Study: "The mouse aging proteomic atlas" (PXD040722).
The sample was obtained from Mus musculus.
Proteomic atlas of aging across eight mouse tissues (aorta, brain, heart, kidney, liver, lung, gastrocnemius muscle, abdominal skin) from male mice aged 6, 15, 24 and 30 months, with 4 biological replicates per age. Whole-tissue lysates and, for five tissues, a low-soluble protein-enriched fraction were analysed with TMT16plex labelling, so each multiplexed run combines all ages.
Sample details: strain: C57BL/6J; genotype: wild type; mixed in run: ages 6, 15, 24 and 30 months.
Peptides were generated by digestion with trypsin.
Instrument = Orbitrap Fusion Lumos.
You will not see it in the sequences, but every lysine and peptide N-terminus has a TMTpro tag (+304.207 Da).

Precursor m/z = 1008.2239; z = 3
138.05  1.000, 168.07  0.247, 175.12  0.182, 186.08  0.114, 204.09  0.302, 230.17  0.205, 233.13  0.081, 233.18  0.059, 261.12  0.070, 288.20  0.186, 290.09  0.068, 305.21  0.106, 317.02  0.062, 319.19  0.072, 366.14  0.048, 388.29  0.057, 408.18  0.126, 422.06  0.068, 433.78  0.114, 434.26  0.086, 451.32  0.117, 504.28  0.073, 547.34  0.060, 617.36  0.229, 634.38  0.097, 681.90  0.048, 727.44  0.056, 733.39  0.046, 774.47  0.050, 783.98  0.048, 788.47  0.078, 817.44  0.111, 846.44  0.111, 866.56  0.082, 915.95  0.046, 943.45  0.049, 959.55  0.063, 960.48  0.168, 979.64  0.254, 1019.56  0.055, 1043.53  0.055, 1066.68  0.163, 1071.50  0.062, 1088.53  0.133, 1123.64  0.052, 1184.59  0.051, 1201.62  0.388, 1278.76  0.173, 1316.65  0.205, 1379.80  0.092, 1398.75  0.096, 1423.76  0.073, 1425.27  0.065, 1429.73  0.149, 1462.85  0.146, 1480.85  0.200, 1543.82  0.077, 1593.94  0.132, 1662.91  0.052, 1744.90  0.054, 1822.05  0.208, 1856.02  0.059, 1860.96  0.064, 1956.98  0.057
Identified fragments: 175.12 y1; 288.20 y2; 504.28 y4; 617.36 y5; 960.48 y8; 1088.53 y9; 1201.62 y10; 1316.65 y11; 1429.73 y12; 1744.90 y15; 1956.98 y17; 866.56 b2; 433.78 b2++; 979.64 b3; 1066.68 b4; 1278.76 b6; 1379.80 b7; 1480.85 b8; 1593.94 b9; 1822.05 b11; 943.45 y8-NH3; 1071.50 y9-NH3; 1184.59 y10-NH3; 1462.85 b8-H2O; 788.47 b9-H2O++; 959.55 b12-NH3++; 305.21 cleaved tag
What it could be:
1) KEISPDTTLLDLQNNDISELR (99%)
Calculated mass: 3021.6479 Da | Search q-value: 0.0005 | From protein: Biglycan (Bgn, P28653) | Neutral mass: 3021.650 Da